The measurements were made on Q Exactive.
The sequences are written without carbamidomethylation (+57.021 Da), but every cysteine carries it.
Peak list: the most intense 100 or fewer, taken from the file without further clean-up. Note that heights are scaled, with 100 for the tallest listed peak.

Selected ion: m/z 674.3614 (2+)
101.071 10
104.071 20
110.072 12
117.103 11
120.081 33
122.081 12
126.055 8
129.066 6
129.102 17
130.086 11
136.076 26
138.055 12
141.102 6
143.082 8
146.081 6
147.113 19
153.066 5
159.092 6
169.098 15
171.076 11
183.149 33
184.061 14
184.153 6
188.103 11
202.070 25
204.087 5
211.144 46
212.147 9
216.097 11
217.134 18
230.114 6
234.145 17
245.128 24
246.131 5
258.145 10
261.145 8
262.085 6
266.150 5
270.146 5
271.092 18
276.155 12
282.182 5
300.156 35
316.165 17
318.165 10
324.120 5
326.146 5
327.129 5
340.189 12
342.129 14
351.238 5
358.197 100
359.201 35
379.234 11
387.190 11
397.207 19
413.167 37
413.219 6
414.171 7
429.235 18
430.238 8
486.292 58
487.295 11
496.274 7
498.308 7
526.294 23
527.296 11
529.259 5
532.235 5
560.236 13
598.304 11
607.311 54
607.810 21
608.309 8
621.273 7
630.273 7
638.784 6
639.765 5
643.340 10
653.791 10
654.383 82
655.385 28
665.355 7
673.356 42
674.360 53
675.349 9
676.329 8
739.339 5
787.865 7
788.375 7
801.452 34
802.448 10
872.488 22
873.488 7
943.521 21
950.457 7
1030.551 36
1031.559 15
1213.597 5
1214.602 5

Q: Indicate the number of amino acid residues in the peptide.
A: 11 amino acid residues.

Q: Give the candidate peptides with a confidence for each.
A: (+42.01)-QFELLKAEAEK, probability 98%

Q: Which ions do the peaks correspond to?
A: 674.360 -> precursor²⁺, 801.452 -> b6, 120.081 -> imm F, 872.488 -> b7, 147.113 -> y1, 129.102 -> y1-H2O, 276.155 -> y2, 171.076 -> b1, 130.086 -> y1-NH3, 101.071 -> imm Q, 258.145 -> y2-H2O, 802.448 -> b6 iso1, 143.082 -> a1, 665.355 -> precursor-H2O²⁺, 873.488 -> b7 iso1, 529.259 -> y5-H2O